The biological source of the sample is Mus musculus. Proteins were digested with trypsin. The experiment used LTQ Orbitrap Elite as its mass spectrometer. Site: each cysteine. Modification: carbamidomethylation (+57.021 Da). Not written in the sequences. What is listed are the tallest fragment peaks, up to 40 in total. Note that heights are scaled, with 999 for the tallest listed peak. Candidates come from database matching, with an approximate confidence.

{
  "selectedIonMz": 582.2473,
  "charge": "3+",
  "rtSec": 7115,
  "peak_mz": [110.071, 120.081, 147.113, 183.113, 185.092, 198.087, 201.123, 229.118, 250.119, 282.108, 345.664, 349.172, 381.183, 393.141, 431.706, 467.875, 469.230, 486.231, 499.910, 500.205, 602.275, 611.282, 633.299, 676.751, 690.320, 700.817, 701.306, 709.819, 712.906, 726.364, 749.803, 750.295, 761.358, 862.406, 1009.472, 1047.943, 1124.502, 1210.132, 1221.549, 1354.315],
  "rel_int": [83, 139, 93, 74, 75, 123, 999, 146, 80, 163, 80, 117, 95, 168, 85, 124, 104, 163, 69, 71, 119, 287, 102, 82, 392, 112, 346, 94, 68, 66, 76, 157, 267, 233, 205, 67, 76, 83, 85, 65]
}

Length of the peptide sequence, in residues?
The peptide is 15 residues long.

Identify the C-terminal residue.
Lysine (K)

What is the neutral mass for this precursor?
1743.720 Da, calculated as (m/z − 1.00728) × 3.

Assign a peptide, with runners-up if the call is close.
DLQS(+79.97)PDFTAGFHSDK - 0.99

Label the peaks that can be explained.
110.071 [Imm-H] | 120.081 [Imm-F] | 147.113 [y1] | 201.123 [a2] | 229.118 [b2] | 345.664 [y6(2+)] | 349.172 [y3] | 381.183 [y7(2+)] | 431.706 [y8(2+)] | 486.231 [y4] | 602.275 [y11-18(2+)] | 611.282 [y11(2+)] | 633.299 [y5] | 690.320 [y6] | 709.819 [y13-98(2+)] | 749.803 [y13-18(2+)] | 750.295 [y13-17(2+)] | 761.358 [y7] | 862.406 [y8] | 1009.472 [y9] | 1124.502 [y10] | 1221.549 [y11]

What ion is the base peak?
The peak at m/z 201.123 is a2: the first 2 residues (DL), charge 1+, minus CO.

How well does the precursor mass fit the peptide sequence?
We calculate m/z 582.2453, so the error is +3.4 ppm.

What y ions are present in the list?
y1, y3, y4, y5, y6, y7, y8, y9, y10 and y11.

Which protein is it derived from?
Inhibitor of Bruton tyrosine kinase (Ibtk, Q6ZPR6), residues 1043 to 1057.